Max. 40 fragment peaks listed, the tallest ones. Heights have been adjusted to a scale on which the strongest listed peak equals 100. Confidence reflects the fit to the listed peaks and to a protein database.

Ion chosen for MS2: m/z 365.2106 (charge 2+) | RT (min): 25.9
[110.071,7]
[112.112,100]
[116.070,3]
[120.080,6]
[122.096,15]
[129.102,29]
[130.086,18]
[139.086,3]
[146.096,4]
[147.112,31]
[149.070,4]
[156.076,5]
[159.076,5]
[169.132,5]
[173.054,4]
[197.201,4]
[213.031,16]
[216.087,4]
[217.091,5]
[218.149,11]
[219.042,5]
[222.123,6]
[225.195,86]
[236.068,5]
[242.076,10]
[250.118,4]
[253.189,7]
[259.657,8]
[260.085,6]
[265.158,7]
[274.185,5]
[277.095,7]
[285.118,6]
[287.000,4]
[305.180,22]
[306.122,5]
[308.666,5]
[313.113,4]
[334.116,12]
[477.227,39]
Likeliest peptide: [Delta:H(2)C(2)]-LIGDSAK
P(correct): 0.80
Measured neutral mass: 728.407 Da
Explained peaks: y(1) 147.112, y(2) 218.149, y(3) 305.180, y(5) 477.227, b(2) 253.189, y(1)-H2O 129.102, y(1)-NH3 130.086, a(1) 112.112, a(2) 225.195, int SA 159.076, int GD 173.054, int GDS-H2O 242.076, int GDS 260.085

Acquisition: The specimen is from Saccharomycopsis capsularis. Sample conditions: strain: CBS5638; material: cells; time: 3 days (vegetative growth); medium: YPD agar. The digesting enzyme was trypsin. The instrument in this experiment was Q Exactive; ions were fragmented by HCD.